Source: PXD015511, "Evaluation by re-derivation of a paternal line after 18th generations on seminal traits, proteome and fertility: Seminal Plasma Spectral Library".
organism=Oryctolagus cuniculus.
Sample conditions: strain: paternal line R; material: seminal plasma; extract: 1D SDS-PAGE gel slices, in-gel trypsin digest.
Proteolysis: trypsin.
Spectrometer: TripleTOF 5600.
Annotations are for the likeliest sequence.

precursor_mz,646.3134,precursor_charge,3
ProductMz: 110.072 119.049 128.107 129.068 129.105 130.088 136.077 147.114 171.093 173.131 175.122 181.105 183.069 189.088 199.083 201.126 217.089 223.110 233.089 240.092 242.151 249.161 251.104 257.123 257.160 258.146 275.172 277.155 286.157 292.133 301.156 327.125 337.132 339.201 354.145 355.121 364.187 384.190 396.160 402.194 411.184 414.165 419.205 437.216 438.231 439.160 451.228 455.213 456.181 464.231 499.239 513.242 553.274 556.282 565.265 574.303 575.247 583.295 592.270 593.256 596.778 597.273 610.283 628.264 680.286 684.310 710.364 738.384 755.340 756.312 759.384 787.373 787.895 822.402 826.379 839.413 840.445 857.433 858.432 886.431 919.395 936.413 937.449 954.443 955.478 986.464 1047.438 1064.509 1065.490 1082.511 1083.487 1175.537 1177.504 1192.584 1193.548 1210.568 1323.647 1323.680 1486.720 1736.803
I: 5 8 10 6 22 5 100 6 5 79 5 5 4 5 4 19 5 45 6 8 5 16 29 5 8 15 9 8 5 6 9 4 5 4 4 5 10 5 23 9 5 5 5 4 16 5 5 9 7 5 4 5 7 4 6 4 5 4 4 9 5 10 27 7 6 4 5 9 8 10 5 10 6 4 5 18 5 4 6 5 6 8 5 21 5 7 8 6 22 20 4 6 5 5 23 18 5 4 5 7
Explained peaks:
130.088  y1-NH3
136.077  imm. Y
147.114  y1
173.131  a2
201.126  b2
242.151  internal-IQ
249.161  internal-LY-CO
251.104  internal-YS
257.123  internal-QQ
257.160  y2-H2O
258.146  y2-NH3
275.172  y2
277.155  internal-LY
364.187  b3
414.165  internal-YSY
438.231  y3
451.228  b4
592.270  y5-H2O
593.256  y5-NH3
596.778  y10-H2O²⁺
597.273  y10-NH3²⁺
610.283  y5
738.384  y6
787.373  y13²⁺
822.402  y7-NH3
839.413  y7
954.443  y8
1064.509  y9-H2O
1065.490  y9-NH3
1082.511  y9
1193.548  y10-NH3
1210.568  y10
1323.647  y11
1486.720  y12
1736.803  y14
Top candidate: SLYSYIQQDTKGDYQK
Estimated confidence: high, 99%
Formula: C86H129N21O30
Bond coverage: 13 of 15